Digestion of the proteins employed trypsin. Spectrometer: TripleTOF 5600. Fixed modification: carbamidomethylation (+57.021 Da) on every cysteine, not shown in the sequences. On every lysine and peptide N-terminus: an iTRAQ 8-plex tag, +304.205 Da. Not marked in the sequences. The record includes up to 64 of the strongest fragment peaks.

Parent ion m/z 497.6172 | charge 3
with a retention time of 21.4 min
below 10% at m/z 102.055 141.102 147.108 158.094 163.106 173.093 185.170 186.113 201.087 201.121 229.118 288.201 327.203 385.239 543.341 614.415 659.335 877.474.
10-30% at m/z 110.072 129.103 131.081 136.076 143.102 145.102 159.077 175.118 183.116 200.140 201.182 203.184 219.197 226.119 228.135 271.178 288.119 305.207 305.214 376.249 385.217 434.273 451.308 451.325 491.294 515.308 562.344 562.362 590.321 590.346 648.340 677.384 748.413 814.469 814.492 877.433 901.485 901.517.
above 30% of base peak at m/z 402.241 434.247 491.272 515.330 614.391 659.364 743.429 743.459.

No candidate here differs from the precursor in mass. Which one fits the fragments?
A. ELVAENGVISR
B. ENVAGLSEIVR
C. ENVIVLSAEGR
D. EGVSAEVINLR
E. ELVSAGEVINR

EGVSAEVINLR, listed as D.

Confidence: 99%
Assignments:
175.118,y1
288.201,y2
402.241,y3
515.330,y4
614.391,y5
743.429,y6
814.469,y7
901.517,y8
434.247,b1
491.272,b2
590.346,b3
677.384,b4
748.413,b5
877.474,b6
158.094,y1-NH3
271.178,y2-NH3
385.217,y3-NH3
659.364,b4-H2O
562.344,a3
131.081,internal SA-CO
159.077,internal SA
173.093,internal AE-CO
200.140,internal IN-CO
201.087,internal AE
201.121,internal EV-CO
228.135,internal IN
229.118,internal EV
288.119,internal SAE
327.203,internal VIN
102.055,imm E
305.214,cleaved tag